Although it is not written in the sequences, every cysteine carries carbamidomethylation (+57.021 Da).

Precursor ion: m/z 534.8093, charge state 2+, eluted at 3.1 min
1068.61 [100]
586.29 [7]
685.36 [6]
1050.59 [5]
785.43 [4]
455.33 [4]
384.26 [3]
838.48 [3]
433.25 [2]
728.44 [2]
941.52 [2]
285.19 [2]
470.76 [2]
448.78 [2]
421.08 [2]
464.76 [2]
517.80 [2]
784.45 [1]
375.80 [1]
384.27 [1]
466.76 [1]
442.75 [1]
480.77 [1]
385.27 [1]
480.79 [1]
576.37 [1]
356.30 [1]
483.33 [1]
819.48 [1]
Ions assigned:
  586.29 y6
  685.36 y7
  784.45 y8
  470.76 y10++
  285.19 b3
  384.26 b4
  483.33 b5
  728.44 b8
  433.25 b9++
  455.33 a5
  1068.61 prec
Hits:
  KGVVVSGTHGK 0.99
Molecular formula: C46H81N15O14
Error: -4.4 ppm
Share of listed intensity explained: 81%
Cleavages seen: 6 of 10
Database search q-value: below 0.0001
Organism: Akkermansia muciniphila
Observed mass: 1067.604 Da

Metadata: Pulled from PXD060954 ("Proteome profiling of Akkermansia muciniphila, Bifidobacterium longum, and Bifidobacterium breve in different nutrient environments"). The material is from Akkermansia muciniphila ATCC BAA-835. Sample conditions: strain: ATCC BAA-835; treatment: monoculture; medium: BHI base medium; material: cell pellet; time: 24 h. Digestion was done with trypsin. Spectrometer: timsTOF Pro.